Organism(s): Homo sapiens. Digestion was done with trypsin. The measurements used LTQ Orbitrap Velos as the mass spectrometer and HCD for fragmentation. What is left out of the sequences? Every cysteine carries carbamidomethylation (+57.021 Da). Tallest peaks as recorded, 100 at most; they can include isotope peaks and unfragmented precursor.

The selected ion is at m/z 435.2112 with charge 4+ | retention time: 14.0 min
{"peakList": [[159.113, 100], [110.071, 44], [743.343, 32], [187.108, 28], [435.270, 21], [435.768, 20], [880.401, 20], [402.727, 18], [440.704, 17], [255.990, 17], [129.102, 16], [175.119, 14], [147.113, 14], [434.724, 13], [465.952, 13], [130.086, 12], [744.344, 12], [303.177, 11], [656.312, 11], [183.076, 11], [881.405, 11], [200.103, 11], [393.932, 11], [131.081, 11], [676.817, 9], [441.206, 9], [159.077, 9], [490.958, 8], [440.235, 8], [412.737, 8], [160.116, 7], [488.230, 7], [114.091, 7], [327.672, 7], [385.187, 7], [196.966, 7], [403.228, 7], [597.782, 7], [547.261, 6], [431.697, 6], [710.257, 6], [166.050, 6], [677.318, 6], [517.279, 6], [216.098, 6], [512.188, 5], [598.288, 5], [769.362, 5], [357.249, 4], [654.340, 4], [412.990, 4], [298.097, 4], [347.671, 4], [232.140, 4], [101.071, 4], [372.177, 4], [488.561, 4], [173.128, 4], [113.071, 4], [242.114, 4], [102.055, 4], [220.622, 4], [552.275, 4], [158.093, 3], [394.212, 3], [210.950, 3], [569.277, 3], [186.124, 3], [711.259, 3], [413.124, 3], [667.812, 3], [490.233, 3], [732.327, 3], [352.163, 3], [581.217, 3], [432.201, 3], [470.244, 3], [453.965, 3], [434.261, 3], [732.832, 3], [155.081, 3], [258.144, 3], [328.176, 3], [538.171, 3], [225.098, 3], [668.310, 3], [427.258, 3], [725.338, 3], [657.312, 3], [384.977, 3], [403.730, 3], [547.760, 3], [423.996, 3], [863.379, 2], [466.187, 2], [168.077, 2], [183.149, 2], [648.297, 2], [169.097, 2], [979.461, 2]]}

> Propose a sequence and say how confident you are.
SVAQGTTNVHSSEHAGR
Chance of being right: 99%

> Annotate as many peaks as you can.
175.119: y1 +R
232.140: y2 +G
303.177: y3 +A
440.235: y4 +H
220.622: y4(2+)
569.277: y5 +E
656.312: y6 +S
743.343: y7 +S
372.177: y7(2+)
880.401: y8 +H
440.704: y8(2+)
979.461: y9 +V
490.233: y9(2+)
547.261: y10(2+) +N
597.782: y11(2+) +T
676.817: y13(2+) +GT
187.108: b2 +SV
258.144: b3 +A
158.093: y1-17
725.338: y7-18
863.379: y8-17
431.697: y8-18(2+)
667.812: y13-18(2+)
732.327: y14-17(2+)
169.097: b2-18
159.113: a2
131.081: internal-GT-28
159.077: internal-GT
200.103: internal-AQ
216.098: internal-TN
225.098: internal-HS
101.071: imm. Q
102.055: imm. E
110.071: imm. H
160.116: a2 13C
432.201: y8-18(2+) 13C
441.206: y8(2+) 13C
547.760: y10(2+) 13C
598.288: y11(2+) 13C
657.312: y6 13C
668.310: y13-18(2+) 13C
677.318: y13(2+) 13C
732.832: y14-17(2+) 13C
744.344: y7 13C
881.405: y8 13C

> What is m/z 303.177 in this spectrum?
m/z 303.177 represents y3, namely the last 3 residues (AGR), charge 1+.

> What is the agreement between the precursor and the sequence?
Calculation gives m/z 435.2120, hence an error of -1.9 ppm.

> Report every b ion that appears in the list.
b2 and b3.

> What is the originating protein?
Proliferation marker protein Ki-67 (MKI67, P46013), residues 174 to 190.